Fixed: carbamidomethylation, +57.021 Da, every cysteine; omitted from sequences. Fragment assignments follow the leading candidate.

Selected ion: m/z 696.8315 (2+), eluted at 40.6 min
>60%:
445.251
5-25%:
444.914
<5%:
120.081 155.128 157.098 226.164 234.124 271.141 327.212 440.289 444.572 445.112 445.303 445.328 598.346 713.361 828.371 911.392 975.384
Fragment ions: 155.128 = y1+ +K(+8), 226.164 = y2+ +A, 327.212 = y3+ +T, 440.289 = y4+ +I, 157.098 = b2+ +VG, 271.141 = b3+ +N, 120.081 = F immonium
ID: VGNFM(ox)DDSAITAK(+8) (90%)
Precursor mass error: +0.2 ppm; Bonds covered: 6 of 12; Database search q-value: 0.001; From protein: Osmotically-inducible protein Y (osmY, P0AFH8); Species: Escherichia coli; Residues whose order the peaks leave open: V1-G2, F4-A9

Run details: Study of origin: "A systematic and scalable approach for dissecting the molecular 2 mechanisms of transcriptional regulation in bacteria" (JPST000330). Sample source (organism): Escherichia coli. Digested with trypsin. The peptide ions were fragmented by HCD; the mass spectrometer was LTQ Orbitrap Elite.